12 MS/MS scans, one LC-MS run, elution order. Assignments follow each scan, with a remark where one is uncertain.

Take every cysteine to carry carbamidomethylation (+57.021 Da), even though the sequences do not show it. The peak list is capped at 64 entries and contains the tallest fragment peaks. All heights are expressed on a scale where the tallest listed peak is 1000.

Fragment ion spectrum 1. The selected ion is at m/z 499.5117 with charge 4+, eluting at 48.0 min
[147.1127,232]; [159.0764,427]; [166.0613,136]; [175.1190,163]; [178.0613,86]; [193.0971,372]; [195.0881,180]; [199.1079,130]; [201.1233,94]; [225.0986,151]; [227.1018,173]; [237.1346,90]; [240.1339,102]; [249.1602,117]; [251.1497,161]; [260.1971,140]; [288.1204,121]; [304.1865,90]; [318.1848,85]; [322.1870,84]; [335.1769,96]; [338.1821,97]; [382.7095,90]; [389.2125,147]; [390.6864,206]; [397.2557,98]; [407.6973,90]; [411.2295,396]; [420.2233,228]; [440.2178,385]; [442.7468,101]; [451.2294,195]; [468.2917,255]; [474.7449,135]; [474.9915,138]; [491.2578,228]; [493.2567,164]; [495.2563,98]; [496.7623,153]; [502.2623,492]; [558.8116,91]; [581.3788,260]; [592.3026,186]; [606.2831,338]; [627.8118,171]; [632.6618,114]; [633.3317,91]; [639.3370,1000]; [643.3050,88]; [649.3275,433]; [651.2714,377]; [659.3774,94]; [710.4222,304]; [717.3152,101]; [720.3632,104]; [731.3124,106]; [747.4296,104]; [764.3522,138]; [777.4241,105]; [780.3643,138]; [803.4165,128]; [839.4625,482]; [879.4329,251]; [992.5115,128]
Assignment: no reliable match
Part of the spectrum fits: SAEEIAHIK [z=2] - y1 at 147.1127; b2 at 159.0764; y2 at 260.1971; b3 at 288.1204; y3 at 397.2557; y4 at 468.2917; y5 at 581.3788; y6 at 710.4222; y7 at 839.4625

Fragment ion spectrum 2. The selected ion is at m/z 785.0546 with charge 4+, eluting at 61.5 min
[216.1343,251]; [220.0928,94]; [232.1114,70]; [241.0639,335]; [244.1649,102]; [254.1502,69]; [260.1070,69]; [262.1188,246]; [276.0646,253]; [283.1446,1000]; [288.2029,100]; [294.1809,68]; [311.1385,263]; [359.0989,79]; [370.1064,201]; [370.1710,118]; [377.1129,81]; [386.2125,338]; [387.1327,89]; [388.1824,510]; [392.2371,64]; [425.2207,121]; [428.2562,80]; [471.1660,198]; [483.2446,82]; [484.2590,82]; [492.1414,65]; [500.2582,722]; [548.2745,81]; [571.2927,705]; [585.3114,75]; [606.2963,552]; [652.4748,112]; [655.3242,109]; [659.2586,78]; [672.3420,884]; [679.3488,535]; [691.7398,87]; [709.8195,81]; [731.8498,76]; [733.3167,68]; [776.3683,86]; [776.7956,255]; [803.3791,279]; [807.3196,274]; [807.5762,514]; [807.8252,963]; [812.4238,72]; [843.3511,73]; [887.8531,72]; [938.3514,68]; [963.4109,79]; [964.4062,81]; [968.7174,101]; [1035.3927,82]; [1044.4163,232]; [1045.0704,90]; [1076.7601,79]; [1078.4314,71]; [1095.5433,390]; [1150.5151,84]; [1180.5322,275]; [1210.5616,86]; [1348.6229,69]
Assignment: no reliable match

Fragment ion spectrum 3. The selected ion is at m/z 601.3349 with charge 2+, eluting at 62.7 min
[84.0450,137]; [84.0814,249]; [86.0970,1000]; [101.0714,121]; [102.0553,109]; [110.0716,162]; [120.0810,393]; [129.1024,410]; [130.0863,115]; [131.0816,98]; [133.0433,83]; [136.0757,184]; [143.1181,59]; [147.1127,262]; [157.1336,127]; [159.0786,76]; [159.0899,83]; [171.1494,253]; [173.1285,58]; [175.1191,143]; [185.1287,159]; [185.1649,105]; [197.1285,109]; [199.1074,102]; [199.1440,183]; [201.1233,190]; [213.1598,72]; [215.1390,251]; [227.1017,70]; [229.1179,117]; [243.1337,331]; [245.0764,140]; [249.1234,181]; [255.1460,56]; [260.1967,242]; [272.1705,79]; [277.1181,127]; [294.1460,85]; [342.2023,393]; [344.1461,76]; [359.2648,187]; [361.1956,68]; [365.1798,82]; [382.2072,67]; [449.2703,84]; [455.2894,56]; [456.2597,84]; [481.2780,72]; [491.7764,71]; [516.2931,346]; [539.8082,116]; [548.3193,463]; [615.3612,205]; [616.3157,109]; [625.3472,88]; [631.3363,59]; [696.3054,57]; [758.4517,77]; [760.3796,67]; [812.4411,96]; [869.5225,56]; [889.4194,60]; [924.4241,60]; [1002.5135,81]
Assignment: no reliable match

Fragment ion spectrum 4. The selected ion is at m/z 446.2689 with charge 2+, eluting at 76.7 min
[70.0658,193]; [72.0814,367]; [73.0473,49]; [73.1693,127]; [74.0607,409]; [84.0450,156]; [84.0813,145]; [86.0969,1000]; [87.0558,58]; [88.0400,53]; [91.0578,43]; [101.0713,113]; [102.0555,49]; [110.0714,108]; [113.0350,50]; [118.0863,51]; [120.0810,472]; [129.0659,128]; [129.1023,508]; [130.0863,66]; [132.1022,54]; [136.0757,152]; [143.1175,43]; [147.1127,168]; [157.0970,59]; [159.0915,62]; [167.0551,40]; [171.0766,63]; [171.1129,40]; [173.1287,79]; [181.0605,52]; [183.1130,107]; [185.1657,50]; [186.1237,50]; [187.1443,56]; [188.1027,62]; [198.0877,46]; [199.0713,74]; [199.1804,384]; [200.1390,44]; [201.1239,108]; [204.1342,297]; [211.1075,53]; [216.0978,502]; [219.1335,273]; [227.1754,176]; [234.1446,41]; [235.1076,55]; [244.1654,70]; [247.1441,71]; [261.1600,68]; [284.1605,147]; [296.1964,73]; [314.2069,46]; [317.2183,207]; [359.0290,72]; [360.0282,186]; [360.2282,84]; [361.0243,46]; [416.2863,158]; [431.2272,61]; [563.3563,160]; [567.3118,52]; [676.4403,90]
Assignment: AEKFVLGK
Est. probability: 85%
Assignments: immonium V at 72.0814; immonium E-H2O at 84.0450; immonium K-NH3 at 84.0813; immonium L/I at 86.0969; immonium E at 102.0555; immonium F at 120.0810; y1-H2O at 129.1023; y1-NH3 at 130.0863; y1 at 147.1127; y2-H2O at 186.1237; y2 at 204.1342; y3 at 317.2183; int FVL at 360.2282; y4 at 416.2863; y5 at 563.3563

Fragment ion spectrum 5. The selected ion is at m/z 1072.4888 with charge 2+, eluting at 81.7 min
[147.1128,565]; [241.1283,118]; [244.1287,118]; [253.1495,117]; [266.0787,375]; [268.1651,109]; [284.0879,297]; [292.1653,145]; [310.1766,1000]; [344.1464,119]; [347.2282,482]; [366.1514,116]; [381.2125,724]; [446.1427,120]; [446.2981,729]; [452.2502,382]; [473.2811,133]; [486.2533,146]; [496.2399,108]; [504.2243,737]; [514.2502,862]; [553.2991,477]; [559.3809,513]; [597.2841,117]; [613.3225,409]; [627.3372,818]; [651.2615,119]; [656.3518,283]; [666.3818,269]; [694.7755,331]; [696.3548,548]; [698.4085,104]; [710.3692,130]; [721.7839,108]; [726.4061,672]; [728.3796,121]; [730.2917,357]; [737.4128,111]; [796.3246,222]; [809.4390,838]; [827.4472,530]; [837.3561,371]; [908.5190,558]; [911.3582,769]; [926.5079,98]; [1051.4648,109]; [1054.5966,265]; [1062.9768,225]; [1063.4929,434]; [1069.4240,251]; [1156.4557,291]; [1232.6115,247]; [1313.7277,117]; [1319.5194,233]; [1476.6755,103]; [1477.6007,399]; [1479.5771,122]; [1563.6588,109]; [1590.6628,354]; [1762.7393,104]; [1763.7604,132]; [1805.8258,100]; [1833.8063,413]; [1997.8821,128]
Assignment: unknown

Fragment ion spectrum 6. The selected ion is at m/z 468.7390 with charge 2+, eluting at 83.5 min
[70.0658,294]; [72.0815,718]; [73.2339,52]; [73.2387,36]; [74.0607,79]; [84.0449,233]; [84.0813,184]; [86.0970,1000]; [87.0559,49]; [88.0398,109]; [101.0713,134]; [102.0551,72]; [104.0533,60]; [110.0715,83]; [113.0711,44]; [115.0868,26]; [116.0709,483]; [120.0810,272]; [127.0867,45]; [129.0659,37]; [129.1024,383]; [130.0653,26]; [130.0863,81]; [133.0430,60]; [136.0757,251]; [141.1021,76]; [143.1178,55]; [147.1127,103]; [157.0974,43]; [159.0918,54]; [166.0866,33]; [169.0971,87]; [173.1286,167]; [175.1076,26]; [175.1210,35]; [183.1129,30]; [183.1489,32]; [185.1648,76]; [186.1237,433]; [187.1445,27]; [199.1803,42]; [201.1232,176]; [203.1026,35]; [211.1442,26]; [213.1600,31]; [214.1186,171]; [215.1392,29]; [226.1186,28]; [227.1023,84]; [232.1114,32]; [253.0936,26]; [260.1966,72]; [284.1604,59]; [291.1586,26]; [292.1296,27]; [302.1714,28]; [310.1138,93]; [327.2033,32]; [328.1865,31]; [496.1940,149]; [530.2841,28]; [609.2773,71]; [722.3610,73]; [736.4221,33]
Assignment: TTVLDYQP
Est. probability: 45%
Assignments: immonium P at 70.0658; immonium V at 72.0815; a1 at 74.0607; immonium Q-NH3 at 84.0449; immonium L/I at 86.0970; immonium D at 88.0398; immonium Q at 101.0713; y1 at 116.0709; immonium Y at 136.0757; int TV-CO at 173.1286; a2 at 175.1076; int TV-H2O at 183.1129; int VL-CO at 185.1648; int TV at 201.1232; b2 at 203.1026; int VL at 213.1600; y2-H2O at 226.1186; y2-NH3 at 227.1023; b3-H2O at 284.1604; int YQ at 292.1296; b3 at 302.1714; int VLD at 328.1865; b5 at 530.2841

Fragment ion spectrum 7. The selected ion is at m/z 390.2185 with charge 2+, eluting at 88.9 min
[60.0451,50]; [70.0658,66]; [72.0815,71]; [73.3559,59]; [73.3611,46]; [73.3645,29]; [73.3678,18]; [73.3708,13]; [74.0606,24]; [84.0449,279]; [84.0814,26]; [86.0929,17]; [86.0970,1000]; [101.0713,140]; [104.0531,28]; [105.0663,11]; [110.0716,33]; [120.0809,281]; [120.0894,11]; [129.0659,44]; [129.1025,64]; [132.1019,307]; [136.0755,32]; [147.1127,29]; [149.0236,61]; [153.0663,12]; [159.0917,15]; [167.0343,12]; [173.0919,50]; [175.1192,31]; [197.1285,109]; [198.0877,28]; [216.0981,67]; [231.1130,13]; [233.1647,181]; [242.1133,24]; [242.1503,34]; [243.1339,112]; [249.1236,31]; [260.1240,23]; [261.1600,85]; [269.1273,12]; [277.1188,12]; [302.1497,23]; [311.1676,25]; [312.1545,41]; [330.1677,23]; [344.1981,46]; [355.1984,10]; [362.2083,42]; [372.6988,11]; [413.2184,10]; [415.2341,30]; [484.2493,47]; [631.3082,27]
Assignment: no reliable match

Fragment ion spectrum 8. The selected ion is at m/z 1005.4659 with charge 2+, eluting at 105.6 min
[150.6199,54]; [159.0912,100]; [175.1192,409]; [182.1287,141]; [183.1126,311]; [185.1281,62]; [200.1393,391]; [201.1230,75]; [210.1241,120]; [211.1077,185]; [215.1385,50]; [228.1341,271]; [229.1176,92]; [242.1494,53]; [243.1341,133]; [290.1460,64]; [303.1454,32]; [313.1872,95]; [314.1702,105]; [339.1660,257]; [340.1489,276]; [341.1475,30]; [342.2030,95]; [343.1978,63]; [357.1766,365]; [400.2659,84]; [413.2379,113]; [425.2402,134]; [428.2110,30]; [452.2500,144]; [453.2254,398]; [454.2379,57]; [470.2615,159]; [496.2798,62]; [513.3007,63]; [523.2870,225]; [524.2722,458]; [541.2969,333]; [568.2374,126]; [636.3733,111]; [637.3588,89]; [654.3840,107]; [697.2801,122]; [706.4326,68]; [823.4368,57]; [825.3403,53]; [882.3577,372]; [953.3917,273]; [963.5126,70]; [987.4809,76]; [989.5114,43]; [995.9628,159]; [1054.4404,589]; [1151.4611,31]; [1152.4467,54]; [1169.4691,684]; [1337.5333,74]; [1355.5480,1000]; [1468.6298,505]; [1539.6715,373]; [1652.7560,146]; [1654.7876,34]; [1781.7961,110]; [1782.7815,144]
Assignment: not identified

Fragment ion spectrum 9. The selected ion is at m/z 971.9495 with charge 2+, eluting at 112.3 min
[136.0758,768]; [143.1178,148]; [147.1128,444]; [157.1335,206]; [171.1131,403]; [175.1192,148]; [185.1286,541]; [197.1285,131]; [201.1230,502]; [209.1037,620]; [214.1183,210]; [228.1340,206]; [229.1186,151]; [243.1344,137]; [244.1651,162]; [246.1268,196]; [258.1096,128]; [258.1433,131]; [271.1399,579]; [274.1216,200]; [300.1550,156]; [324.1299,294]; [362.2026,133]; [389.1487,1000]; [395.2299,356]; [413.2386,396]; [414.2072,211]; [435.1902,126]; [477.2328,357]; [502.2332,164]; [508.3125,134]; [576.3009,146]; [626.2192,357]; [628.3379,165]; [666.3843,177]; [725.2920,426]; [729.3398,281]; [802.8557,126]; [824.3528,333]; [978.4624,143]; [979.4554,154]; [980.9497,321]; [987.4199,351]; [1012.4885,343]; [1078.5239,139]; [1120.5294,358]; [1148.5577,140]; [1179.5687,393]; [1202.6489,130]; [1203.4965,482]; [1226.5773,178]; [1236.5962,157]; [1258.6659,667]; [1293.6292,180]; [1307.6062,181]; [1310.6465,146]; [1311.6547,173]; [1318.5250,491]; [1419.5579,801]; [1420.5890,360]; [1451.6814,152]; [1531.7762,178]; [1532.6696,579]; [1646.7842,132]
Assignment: not identified

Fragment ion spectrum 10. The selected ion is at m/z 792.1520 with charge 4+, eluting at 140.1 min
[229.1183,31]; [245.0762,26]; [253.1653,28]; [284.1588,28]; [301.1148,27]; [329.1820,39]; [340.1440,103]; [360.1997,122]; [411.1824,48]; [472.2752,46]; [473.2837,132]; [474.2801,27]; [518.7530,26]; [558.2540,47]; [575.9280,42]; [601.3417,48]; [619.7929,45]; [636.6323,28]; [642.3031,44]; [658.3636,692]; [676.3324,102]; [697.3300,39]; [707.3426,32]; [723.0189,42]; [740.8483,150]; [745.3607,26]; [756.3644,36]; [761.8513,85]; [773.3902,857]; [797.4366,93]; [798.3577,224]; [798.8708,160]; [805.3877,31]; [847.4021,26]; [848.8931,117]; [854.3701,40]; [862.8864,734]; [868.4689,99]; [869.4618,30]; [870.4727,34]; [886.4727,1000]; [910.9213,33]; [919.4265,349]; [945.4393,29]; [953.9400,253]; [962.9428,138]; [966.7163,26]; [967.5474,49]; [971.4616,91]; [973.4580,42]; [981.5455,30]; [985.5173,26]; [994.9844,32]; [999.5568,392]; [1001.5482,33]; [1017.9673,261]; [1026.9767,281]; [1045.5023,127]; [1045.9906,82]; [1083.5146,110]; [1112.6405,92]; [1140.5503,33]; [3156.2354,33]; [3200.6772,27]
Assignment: not identified

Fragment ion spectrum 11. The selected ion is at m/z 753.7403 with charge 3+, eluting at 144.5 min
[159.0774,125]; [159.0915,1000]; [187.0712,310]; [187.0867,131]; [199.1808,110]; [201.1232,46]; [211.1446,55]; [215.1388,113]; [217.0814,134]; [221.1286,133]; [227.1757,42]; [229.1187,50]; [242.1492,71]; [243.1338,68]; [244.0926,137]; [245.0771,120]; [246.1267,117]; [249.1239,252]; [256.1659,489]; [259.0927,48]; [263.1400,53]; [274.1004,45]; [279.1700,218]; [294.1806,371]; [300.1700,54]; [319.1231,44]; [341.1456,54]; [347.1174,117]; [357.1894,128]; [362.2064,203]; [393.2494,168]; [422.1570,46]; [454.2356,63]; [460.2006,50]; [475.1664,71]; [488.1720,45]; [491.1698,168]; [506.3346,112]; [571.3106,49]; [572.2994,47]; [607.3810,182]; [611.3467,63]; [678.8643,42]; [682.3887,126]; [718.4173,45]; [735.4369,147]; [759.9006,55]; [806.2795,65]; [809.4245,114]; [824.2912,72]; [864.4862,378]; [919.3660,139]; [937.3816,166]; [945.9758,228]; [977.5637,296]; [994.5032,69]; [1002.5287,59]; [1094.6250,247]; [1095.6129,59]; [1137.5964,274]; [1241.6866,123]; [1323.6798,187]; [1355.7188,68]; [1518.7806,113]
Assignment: unknown

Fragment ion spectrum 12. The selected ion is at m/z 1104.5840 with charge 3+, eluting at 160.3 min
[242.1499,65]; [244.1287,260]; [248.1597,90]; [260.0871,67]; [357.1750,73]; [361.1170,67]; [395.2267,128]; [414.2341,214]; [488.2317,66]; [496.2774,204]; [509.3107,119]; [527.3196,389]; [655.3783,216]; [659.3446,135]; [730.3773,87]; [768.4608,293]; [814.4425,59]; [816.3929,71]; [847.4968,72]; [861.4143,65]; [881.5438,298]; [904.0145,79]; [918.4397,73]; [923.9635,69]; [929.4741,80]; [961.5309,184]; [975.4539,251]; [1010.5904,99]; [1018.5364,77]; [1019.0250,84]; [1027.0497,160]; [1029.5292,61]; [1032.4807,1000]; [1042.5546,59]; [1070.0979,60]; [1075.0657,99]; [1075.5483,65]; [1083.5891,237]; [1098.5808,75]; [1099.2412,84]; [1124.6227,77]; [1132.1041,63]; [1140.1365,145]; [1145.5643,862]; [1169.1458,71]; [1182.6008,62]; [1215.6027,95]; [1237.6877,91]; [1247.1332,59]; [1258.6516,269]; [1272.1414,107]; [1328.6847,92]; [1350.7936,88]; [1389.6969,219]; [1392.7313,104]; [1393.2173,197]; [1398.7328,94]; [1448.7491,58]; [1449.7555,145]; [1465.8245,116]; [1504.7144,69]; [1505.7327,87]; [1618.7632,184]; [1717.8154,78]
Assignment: no confident match

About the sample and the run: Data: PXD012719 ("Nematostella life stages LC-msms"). Sampled organism(s): Nematostella vectensis. Digestion was done with trypsin. Setup: Q Exactive, HCD.